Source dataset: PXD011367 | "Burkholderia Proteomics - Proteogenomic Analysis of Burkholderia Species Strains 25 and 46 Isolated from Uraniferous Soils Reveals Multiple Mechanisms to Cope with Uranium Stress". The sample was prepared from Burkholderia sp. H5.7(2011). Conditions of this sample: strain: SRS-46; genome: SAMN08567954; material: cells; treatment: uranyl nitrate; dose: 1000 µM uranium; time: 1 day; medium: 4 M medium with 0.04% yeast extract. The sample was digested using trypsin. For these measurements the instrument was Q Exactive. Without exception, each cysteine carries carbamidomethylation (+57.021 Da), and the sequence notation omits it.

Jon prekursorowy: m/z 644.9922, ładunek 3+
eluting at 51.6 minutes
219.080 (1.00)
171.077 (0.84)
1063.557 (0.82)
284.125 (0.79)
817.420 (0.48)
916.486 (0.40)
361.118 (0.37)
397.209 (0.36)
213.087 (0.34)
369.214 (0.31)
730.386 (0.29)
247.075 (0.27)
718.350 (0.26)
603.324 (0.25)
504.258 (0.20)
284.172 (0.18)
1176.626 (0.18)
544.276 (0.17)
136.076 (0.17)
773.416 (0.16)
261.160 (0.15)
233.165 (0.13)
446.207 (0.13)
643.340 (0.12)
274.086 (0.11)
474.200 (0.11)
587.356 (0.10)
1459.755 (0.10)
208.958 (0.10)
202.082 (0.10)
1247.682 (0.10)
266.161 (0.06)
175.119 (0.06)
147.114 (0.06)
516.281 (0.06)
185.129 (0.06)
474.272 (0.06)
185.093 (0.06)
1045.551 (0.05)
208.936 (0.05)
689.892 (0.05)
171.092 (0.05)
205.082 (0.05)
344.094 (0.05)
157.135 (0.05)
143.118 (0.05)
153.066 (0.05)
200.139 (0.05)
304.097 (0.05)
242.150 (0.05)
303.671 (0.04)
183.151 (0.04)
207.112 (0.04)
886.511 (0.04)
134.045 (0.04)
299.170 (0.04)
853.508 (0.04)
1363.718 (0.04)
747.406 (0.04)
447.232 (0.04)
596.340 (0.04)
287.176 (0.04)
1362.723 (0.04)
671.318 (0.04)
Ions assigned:
y1	147.114
y2	284.172
y3	447.232
y4	504.258
y5	603.324
y6	718.350
y7	817.420
y8	916.486
y9	1063.557
y10	1176.626
y11	1247.682
y12	1362.723
y13	1459.755
y13++	730.386
b2	247.075
b3	304.097
b4	361.118
b5	474.200
y2-H2O	266.161
y9-H2O	1045.551
a2	219.080
a5	446.207
internal AI-CO	157.135
internal PD-CO	185.093
internal AI	185.129
internal PD	213.087
internal IF-CO	233.165
internal IF	261.160
internal PDA	284.125
internal IPDA	397.209
internal PDAIF	544.276
immonium Y	136.076
y12 isotope	1363.718
Interpretation: DMGGIPDAIFVVDVGYHK
Estimated confidence: confident
Modifications: none | Calculated monoisotopic mass: 1931.9451 Da | Bonds covered: 16 of 17 | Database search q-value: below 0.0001